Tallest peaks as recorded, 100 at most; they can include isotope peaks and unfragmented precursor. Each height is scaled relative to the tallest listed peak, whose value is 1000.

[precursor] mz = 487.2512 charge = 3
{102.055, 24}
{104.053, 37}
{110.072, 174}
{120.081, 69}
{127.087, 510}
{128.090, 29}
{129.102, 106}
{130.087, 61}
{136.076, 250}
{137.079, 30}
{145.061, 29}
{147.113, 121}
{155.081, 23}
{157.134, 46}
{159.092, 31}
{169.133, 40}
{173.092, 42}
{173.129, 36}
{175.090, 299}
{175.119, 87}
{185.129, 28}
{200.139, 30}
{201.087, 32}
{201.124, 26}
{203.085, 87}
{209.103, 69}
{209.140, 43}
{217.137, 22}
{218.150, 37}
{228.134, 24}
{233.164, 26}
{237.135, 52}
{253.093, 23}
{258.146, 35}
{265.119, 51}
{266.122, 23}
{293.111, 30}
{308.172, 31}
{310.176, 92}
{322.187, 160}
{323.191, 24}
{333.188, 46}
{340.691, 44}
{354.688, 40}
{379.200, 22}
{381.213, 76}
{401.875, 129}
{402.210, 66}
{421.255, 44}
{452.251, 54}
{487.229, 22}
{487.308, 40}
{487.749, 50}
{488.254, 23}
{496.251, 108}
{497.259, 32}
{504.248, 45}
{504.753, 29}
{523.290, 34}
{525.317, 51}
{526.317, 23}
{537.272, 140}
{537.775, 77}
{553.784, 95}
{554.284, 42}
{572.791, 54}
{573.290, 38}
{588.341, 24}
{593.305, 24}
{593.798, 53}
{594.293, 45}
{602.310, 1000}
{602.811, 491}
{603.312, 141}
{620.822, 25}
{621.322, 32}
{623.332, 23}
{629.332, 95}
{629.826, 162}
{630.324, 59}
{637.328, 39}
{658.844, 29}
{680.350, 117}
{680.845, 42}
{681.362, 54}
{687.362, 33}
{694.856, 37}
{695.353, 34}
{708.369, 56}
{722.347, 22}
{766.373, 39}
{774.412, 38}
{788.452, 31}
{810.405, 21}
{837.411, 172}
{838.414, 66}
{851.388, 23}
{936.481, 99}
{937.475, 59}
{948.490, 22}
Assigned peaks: 175.090 [a2] | 136.076 [Y immonium] | 110.072 [H immonium] | 837.411 [y8] | 322.187 [internal LAH] | 537.272 [y10(2+)] | 147.113 [y1] | 129.102 [y1-H2O] | 936.481 [y9] | 629.332 [y12(2+)] | 310.176 [y2] | 203.085 [b2] | 537.775 [y10(2+) 13C] | 381.213 [y3] | 838.414 [y8 13C] | 130.087 [y1-NH3] | 572.791 [y11(2+)] | 452.251 [y4] | 421.255 [internal LAHV] | 637.328 [y6] | 766.373 [y7] | 573.290 [y11(2+) 13C] | 104.053 [M immonium] | 694.856 [y13(2+)] | 695.353 [y13(2+) 13C] | 523.290 [y5] | 621.322 [y12-NH3(2+) 13C] | 308.172 [internal AHV] | 137.079 [Y immonium 13C] | 620.822 [y12-NH3(2+)] | 102.055 [E immonium] | 323.191 [internal LAH 13C] | 623.332 [b6]
Candidates:
1. AMLAHVAENAAAYK (confidence 99%)
Formula: C64H102N18O19S
Precursor mass error: +1.9 ppm
Intensity explained: 35%
Backbone bonds with an ion: 13 of 13
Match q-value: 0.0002
Precursor neutral mass: 1458.732 Da
Order not shown by the fragments: none

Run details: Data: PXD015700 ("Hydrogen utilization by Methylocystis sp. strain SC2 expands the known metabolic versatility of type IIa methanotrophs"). Material from Methylocystis hydrogenophila was analysed. The sample: strain: SC2; material: cells. Proteins were subjected to digestion with trypsin. Data were collected on Q Exactive.